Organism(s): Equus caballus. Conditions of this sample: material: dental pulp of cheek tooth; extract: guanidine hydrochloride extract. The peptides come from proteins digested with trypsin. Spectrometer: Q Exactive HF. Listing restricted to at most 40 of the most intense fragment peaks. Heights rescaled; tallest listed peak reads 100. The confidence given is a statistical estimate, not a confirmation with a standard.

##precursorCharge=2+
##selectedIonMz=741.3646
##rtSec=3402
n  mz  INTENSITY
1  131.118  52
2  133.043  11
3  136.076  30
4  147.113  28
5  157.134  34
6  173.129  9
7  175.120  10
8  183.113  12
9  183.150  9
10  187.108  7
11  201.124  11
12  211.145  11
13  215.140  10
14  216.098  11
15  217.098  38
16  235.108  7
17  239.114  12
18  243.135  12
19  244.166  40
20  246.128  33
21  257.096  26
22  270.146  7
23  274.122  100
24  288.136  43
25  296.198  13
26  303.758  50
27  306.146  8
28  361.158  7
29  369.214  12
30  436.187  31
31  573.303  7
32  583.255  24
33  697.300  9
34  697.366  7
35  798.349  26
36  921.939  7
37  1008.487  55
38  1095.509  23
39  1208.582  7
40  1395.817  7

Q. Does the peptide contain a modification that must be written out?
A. Yes (carbamidomethylation on C2 and carbamidomethylation on C10).

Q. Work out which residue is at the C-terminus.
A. Lysine, symbol K.

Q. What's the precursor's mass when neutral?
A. 1480.715 Da [(m/z − 1.00728) × 2].

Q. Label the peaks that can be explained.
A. 133.043 [Imm-C(cam)] | 147.113 [y1] | 246.128 [a2] | 274.122 [b2] | 361.158 [internal C(+57.02)LS] | 436.187 [y3] | 573.303 [internal PLTNF] | 583.255 [y4] | 697.300 [y5] | 798.349 [y6] | 1008.487 [y8] | 1095.509 [y9]

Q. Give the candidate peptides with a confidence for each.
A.
- LC(+57.02)LSPLTNFC(+57.02)EK - 99%

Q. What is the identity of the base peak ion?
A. The peak at m/z 274.122 is b2: the first 2 residues (LC), charge 1+.

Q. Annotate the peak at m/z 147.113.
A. m/z 147.113 is identified as y1, representing the last residue (K), charge 1+.

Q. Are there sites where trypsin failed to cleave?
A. None were missed.